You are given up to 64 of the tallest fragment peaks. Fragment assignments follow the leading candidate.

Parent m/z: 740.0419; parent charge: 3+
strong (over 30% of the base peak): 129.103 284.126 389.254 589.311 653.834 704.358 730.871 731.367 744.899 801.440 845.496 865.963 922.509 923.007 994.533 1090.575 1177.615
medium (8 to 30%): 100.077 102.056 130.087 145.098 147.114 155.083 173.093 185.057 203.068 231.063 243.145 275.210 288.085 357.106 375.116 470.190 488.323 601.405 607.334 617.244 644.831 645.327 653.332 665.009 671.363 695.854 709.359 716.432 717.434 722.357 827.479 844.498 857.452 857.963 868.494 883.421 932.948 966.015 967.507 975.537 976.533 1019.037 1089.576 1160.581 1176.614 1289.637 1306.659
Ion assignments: 607.334 y10++, 671.363 y11++, 744.899 y12++, 801.440 y13++, 865.963 y14++, 922.509 y15++, 966.015 y16++, 994.533 y17++, 231.063 b2+, 288.085 b3+, 375.116 b4+, 617.244 b6+, 857.452 y14-NH3++, 357.106 b4-H2O+, 470.190 b5-H2O+, 203.068 a2+, 102.056 E immonium, 923.007 y15++ 13C
Call: DDGSLEIFQGYRVQHNLAR 0.90
Modified residues: none
Molecular formula: C96H148N30O31
Calculated monoisotopic mass: 2217.0927 Da
Intensity explained: 38%
Bond coverage: 8 of 18
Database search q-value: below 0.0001
Protein: Glutamate dehydrogenase (DEACI_1470, A0A8S0W862)
Organism: Acididesulfobacillus acetoxydans
Observed mass: 2217.104 Da
Order taken from the database: G10-R19

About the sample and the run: Origin (species): Acididesulfobacillus acetoxydans. Sample conditions: strain: DSM 29876; material: cells; medium: anoxic basal medium with glycerol and yeast extract; time: mid-exponential phase; treatment: sulfate as electron acceptor (20 mM sulfate). Proteins were cut into peptides with trypsin. How were the spectra acquired? On Orbitrap Exploris 480, using HCD.